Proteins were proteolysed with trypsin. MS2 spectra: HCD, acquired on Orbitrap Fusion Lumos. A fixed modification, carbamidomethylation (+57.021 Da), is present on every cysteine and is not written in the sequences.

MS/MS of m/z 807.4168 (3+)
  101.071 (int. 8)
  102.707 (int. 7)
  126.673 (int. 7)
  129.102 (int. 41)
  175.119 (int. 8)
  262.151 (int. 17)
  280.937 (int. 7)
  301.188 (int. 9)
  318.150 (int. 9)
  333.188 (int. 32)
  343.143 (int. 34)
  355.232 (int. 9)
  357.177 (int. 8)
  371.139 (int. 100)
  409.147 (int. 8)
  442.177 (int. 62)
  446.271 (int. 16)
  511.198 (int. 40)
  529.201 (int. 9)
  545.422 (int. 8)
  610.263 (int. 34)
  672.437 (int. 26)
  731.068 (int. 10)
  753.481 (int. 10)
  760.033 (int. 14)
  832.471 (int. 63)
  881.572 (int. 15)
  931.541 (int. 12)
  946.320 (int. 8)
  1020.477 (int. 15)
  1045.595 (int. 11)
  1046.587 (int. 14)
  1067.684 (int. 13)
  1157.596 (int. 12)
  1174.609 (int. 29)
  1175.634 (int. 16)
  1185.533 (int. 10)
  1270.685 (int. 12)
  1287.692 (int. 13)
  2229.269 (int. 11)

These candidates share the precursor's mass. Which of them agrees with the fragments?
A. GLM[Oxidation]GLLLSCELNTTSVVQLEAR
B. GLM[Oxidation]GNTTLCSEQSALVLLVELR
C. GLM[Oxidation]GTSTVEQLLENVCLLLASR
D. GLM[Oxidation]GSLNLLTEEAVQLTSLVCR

Best fit: C

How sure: 90%
Fragment annotation:
101.071 → imm. Q
175.119 → y1
262.151 → y2
318.150 → b3
333.188 → y3
355.232 → int. QLL
357.177 → int. VEQ
446.271 → y4
672.437 → y6
832.471 → y7
931.541 → y8
1020.477 → b10
1045.595 → y9
1157.596 → y10-NH3
1174.609 → y10
1270.685 → y11-NH3
1287.692 → y11